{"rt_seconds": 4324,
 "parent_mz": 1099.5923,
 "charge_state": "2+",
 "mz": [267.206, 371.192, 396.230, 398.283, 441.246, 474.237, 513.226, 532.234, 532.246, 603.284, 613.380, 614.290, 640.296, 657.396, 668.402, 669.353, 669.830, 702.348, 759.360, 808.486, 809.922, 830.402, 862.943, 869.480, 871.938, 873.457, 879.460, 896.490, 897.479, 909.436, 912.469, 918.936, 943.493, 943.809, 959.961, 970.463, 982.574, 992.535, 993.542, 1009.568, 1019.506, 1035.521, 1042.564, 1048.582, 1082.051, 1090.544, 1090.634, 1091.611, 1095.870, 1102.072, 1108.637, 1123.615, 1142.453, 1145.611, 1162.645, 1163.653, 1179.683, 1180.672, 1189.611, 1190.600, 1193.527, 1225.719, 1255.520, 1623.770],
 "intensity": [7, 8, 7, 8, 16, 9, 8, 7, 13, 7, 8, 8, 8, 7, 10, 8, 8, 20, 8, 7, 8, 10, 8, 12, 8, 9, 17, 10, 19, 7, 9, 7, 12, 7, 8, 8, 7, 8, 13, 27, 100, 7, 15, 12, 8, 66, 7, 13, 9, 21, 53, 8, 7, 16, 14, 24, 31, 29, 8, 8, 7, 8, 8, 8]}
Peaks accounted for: y9 1019.506, y10 +A 1090.544, y11 +V 1189.611, b4 441.246, b6 +ID 669.353, b8 +NL 896.490, b9 +I 1009.568, b10 +V 1108.637, b11 +A 1179.683, y3-18 371.192, b8-17 879.460, b9-17 992.535, b10-18 1090.634, b10-17 1091.611, b11-17 1162.645
Peptide: INNVIDNLIVAPGTFEVQIE - 90%
Mods: none | Elemental formula: C99H160N24O32 | Intensity explained: 44% | Backbone bonds with an ion: 6 of 19 | Protein: Interleukin enhancer-binding factor 2 (ILF2, Q12905) | Position in protein: 81-100 | Neutral mass: 2197.170 Da | Cleavage: one end was not made by the enzyme

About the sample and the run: The sample derives from Homo sapiens. Sample details: strain: FreeStyle 293-F; material: cells; treatment: glucagon (1-29); dose: 1 µM; time: 10 min. The proteins had been digested by trypsin.